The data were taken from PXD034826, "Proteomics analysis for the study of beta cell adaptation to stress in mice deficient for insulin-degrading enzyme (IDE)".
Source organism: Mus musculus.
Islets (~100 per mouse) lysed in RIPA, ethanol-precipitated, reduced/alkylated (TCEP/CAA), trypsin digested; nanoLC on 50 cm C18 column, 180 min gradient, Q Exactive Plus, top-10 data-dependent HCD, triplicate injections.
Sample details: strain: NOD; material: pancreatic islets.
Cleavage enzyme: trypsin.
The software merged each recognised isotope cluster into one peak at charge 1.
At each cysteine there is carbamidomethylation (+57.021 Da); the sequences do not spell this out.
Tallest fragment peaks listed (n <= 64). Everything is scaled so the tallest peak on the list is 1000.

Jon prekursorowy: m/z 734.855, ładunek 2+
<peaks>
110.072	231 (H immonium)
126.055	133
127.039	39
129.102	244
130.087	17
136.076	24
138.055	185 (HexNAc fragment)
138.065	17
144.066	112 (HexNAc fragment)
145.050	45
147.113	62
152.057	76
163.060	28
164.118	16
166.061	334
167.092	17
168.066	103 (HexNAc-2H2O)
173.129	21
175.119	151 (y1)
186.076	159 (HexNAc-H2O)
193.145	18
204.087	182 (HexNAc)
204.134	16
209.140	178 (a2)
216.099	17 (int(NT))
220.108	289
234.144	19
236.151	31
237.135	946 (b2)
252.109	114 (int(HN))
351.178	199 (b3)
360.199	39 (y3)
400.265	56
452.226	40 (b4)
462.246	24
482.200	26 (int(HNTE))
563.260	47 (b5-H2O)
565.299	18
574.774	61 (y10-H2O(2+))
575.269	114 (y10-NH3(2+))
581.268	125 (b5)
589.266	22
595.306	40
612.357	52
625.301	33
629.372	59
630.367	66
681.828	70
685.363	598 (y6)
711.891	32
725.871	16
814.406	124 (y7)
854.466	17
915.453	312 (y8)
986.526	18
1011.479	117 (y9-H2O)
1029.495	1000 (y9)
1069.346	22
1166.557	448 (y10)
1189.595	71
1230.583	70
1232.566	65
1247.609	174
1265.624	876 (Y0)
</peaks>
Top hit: VHNT[Glycan:O-HexNAc1]EPVENAR (90%)
Mods: O-linked sugar of composition HexNAc1 on T4
Matched intensity: 73%
Bonds covered: 7 of 10
Source protein: Nucleobindin-2 (Nucb2, P81117)
Species: Mus musculus
Order taken from the database: P6-E8, N9-A10